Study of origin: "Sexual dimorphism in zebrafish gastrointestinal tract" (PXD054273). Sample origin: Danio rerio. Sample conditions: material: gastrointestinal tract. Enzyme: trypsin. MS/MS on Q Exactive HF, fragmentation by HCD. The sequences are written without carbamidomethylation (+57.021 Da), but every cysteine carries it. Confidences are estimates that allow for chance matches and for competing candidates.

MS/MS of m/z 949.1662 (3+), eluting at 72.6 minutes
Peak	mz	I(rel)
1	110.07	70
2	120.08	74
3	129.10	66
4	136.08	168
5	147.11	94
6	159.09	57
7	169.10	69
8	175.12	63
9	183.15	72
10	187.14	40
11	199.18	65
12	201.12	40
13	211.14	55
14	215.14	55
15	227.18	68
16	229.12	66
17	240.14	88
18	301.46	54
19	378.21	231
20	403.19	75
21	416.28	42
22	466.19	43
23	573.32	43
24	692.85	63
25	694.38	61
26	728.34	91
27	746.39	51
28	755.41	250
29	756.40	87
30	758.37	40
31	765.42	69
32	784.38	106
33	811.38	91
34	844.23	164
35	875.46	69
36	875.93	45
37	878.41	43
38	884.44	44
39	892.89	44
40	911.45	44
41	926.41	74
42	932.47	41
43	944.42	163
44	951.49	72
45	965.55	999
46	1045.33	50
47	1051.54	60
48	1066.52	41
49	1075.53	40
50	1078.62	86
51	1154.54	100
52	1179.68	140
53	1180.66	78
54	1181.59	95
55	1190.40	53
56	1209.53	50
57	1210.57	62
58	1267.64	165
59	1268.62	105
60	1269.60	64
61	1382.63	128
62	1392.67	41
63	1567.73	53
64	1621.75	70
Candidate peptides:
  ALHGDYASEPLIDQGVTLPLPPSGELR | highly likely, 90%
PTMs: none | Elemental formula: C127H201N33O41 | Precursor mass error: +3.9 ppm | Explained intensity: 57% | Cleavages seen: 10 of 26 | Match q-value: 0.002 | Protein match: Collagen alpha-1(XII) chain (col12a1a, A0AB32TBL0) | Precursor neutral mass: 2844.477 Da | Termini: one end was not made by the enzyme | Residues the ladder does not order: A1-A7, S8-E9, P10-L11, D13-G15, P19-L20, P21-L26
Explained peaks:
  965.55 y9+
  755.41 y7+
  378.21 y7++
  136.08 Y immonium
  1267.64 b12+
  944.42 b9+
  1179.68 y11+
  784.38 b15++
  1154.54 b11+
  728.34 b7+
  1078.62 y10+
  926.41 b9-H2O+
  183.15 int(PL-CO)
  110.07 H immonium
  227.18 int(LI)
  229.12 int(ID)
  199.18 int(LI-CO)
  175.12 y1+
  215.14 int(TL)
  211.14 int(PL)
  1567.73 b15+
  875.93 b17-NH3++
  884.44 b17++
  932.47 b18-NH3++
  187.14 int(TL-CO)
  201.12 int(VT)